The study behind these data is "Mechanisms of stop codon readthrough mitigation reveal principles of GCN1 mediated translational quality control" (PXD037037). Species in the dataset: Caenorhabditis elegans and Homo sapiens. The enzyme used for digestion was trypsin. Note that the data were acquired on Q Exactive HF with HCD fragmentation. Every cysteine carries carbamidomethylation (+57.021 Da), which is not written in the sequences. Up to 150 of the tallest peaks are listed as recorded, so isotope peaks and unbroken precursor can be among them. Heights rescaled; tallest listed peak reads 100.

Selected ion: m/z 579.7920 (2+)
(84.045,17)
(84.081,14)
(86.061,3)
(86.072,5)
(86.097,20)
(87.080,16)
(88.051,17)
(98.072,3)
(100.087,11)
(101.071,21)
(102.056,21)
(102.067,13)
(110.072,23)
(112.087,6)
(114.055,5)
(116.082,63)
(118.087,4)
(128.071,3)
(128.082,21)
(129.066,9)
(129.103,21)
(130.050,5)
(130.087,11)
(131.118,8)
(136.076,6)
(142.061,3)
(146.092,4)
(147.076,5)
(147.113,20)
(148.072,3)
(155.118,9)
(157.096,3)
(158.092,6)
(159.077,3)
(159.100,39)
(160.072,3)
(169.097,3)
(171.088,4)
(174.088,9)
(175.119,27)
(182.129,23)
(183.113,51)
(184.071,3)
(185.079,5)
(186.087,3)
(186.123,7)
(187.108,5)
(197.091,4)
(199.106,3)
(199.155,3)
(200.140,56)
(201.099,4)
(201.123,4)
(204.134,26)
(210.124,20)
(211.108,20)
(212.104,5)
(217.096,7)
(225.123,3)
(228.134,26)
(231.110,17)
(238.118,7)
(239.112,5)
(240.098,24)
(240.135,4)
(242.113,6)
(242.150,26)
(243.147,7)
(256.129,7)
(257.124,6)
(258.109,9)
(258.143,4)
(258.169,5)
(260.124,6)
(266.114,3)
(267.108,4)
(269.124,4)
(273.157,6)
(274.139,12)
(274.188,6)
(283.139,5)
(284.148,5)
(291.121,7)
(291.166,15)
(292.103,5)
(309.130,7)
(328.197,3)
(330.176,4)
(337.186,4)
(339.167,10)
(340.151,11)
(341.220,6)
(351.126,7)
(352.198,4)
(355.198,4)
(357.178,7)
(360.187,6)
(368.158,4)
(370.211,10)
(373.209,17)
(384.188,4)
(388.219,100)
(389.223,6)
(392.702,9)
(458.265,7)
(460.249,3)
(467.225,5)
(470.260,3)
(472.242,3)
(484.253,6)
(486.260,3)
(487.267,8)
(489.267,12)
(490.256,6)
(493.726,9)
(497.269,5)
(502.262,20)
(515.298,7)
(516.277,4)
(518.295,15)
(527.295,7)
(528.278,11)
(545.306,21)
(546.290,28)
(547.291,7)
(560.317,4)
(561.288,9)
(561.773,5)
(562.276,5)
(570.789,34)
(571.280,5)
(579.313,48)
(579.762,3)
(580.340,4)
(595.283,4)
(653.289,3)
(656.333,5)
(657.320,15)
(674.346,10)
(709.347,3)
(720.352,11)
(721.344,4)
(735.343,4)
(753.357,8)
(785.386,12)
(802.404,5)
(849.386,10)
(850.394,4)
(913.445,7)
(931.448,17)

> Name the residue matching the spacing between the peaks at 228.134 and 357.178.
The observed gap, 129.044, agrees with the residue mass of glutamate (E), 129.043.

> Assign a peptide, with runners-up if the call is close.
1) QVEQQGTPSGK | very strong, 99%

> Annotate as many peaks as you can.
imm E-18 at 84.045, imm K-17 at 84.081, a_1 at 101.071, imm E at 102.056, y_1-18 at 129.103, y_1-17 at 130.087, y_1 at 147.113, int. QG-28 at 158.092, int. GT at 159.077, int. QG at 186.087, y_2-18 at 186.123, y_2-17 at 187.108, int. TP at 199.106, a_2 at 200.140, y_2 at 204.134, b_2-18 at 210.124, b_2-17 at 211.108, b_2 at 228.134, int. GTP-18 at 238.118, int. EQ-18 at 240.098, int. PSG at 242.113, int. GTP at 256.129, int. QQ at 257.124, int. EQ at 258.109, y_3-18 at 273.157, y_3-17 at 274.139, y_3 at 291.166, b_3-18 at 339.167, b_3-17 at 340.151, b_3 at 357.178, y_4-18 at 370.211, int. QGTP at 384.188, y_4 at 388.219, y_4+i at 389.223, y_8-18^2 at 392.702, b_4-18 at 467.225, y_5-17 at 472.242, y_5 at 489.267, y_6-18 at 528.278, y_6 at 546.290, y_6+i at 547.291, precursor-18^2 at 570.789, precursor-17^2 at 571.280, b_5-18 at 595.283, b_6-17 at 653.289, y_7-18 at 656.333, y_7-17 at 657.320, y_7 at 674.346, b_7-18 at 753.357, y_8-17 at 785.386, y_8 at 802.404, y_9-18 at 913.445, y_9 at 931.448

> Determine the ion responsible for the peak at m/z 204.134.
Ion: y_2. m/z: 204.134. Corresponds to the last 2 residues (GK), charge 1+.

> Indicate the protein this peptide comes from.
Peptidyl-prolyl cis-trans isomerase E (cyn-13, Q9U2S6, Caenorhabditis elegans), residues 276 to 286.

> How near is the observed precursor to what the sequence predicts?
Since the calculated m/z is 579.7911, the error works out to +1.5 ppm.